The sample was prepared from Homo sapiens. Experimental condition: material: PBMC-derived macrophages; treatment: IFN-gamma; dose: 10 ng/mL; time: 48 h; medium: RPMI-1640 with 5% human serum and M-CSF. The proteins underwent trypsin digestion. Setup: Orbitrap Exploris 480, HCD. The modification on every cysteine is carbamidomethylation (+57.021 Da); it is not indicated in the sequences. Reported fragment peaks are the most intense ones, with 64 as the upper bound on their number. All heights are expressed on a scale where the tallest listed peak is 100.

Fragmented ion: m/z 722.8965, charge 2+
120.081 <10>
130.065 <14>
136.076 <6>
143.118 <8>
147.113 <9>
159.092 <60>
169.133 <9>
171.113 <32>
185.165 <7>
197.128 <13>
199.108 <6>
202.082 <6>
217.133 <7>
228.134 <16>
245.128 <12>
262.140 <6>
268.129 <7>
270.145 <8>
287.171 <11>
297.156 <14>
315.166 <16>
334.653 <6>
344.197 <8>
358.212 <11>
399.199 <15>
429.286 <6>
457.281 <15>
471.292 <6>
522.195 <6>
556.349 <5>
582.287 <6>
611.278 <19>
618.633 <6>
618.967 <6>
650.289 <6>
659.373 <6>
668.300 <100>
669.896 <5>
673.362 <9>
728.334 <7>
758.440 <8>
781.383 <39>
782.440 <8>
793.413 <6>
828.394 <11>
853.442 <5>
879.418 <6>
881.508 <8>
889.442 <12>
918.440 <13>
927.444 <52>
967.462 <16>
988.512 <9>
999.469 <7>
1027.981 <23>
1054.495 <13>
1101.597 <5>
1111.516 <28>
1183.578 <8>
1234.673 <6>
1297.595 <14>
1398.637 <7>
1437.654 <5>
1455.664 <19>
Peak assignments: none
Rank 1: no reliable match
Observed mass: 1443.778 Da